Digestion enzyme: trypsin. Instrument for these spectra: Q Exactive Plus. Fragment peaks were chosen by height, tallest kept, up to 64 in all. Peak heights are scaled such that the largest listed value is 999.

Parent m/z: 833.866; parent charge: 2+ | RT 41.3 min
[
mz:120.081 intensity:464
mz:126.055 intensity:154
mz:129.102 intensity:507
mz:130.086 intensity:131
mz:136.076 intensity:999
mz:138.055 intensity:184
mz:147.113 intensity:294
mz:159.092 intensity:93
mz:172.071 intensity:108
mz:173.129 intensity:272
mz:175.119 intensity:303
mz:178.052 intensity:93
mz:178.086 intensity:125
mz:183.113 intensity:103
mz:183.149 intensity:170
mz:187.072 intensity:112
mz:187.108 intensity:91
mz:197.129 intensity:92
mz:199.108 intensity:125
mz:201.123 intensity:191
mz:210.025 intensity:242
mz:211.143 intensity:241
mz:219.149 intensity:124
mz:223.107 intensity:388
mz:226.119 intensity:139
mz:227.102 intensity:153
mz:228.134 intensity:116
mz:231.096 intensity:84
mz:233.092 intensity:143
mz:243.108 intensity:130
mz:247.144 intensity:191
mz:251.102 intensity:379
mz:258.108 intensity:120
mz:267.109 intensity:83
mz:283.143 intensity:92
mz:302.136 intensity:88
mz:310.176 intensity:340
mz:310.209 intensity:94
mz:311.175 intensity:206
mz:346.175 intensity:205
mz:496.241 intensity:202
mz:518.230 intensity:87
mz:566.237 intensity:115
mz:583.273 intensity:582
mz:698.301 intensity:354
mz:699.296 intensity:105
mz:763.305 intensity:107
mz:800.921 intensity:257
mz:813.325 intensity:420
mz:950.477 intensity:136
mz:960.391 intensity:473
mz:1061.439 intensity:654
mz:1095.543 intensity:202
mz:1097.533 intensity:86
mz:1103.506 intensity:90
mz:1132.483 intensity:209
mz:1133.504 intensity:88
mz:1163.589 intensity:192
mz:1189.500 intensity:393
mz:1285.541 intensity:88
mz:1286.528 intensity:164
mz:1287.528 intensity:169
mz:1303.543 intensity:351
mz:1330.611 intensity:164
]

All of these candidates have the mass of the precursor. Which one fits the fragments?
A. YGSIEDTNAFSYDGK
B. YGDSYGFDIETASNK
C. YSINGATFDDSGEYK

The answer is C. How many b and y ions match? 1 for A, 1 for B and 12 for C.

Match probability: 0.99
Assigned peaks:
  147.113 y(1)
  310.176 y(2)
  496.241 y(4)
  583.273 y(5)
  698.301 y(6)
  813.325 y(7)
  960.391 y(8)
  1061.439 y(9)
  1132.483 y(10)
  1189.500 y(11)
  1303.543 y(12)
  251.102 b(2)
  129.102 y(1)-H2O
  130.086 y(1)-NH3
  566.237 y(5)-NH3
  1285.541 y(12)-H2O
  1286.528 y(12)-NH3
  233.092 b(2)-H2O
  346.175 b(3)-H2O
  518.230 b(5)-NH3
  223.107 a(2)
  172.071 int NG
  173.129 int SI-CO
  183.113 int SI-H2O
  187.072 int GE
  201.123 int SI
  228.134 int IN
  243.108 int NGA
  120.081 immonium F
  136.076 immonium Y
  1287.528 y(12)-NH3 isotope